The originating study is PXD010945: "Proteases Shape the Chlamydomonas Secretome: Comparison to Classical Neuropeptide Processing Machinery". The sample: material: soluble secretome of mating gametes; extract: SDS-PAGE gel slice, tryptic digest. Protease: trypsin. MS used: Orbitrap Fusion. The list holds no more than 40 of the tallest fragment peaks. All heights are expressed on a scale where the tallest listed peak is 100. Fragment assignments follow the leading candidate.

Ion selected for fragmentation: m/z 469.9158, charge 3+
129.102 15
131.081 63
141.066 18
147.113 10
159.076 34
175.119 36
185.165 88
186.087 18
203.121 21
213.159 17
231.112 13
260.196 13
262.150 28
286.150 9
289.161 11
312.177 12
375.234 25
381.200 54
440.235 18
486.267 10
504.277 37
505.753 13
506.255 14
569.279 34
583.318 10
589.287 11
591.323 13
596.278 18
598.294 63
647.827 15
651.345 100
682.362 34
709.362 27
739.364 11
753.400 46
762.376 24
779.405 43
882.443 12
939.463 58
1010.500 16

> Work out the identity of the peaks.
a2 185.165; y12^2+ 598.294; y8 939.463; y6 753.400; y1 175.119; y5 682.362; y4 569.279; int(GGA) 186.087; y3 440.235; b2 213.159; y9 1010.500; y13^2+ 647.827; y9^2+ iso1 506.255; y9^2+ 505.753; y7 882.443; y2 312.177; y12-H2O^2+ 589.287

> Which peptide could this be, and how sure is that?
LVGGAAGEALEQHR
ID confidence: confident
Other contenders: none in contention

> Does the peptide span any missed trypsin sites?
Missed sites: 0.

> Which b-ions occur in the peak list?
b2.

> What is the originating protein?
Uncharacterized protein (CHLRE_04g215750v5, A0A2K3DTR4), residues 175 to 188.

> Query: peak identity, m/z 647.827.
Assignment for m/z 647.827: y13^2+, i.e. the last 13 residues (VGGAAGEALEQHR), charge 2+.